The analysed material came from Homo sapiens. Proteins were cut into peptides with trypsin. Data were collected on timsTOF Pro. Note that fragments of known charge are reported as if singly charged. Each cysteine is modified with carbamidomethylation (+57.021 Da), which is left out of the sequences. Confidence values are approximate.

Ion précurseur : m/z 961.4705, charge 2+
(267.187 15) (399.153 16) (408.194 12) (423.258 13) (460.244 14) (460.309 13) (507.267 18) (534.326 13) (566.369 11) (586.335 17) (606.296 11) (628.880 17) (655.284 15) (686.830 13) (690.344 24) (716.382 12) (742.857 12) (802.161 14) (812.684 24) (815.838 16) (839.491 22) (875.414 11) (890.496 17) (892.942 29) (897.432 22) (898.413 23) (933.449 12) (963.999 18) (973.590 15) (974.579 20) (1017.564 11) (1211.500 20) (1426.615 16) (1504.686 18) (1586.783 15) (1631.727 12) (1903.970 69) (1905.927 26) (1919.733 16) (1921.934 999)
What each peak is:
m/z 408.194: b4
m/z 507.267: b5
m/z 892.942: y15²⁺
m/z 1921.934: prec
Peptide: HAQAVEELTEQLEQFK with a sodium ion in place of a proton (+21.982 Da) (unlocalised)
Assignment confidence: possible